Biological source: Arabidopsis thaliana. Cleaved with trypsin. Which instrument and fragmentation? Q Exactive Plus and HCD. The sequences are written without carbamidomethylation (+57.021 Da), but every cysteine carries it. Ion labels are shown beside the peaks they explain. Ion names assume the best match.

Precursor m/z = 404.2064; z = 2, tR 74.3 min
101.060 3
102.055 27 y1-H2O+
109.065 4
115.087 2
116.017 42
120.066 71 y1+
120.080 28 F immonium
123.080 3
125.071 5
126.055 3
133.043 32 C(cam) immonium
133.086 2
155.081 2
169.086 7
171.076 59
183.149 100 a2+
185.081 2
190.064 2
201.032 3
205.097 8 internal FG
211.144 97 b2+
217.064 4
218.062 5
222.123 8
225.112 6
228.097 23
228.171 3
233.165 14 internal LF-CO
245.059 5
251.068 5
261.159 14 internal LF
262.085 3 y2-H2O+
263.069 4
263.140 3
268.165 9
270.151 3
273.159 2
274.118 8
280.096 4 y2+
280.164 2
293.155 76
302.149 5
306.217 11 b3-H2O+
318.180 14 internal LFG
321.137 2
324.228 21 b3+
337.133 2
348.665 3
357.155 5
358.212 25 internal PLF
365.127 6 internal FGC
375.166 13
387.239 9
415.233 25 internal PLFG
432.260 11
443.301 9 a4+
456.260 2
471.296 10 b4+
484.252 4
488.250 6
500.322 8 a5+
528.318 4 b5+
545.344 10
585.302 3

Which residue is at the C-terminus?
Threonine [T].

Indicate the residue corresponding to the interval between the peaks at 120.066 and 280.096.
Between the peaks lies a gap of 160.030, matching cysteine (C) with carbamidomethylation, for which the residue mass is 160.031.

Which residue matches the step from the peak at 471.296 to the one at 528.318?
The interval measures 57.022 and matches glycine (G), residue mass 57.021.

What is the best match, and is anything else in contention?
{"LPLFGCT": "fairly high"}

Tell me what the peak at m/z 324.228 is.
The signal at m/z 324.228 corresponds to b3+, namely the first 3 residues (LPL), charge 1+.

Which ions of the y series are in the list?
y1 and y2.

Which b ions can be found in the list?
b2, b3, b4 and b5.

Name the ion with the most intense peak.
What appears at m/z 183.149 is a2+, namely the first 2 residues (LP), charge 1+, minus CO.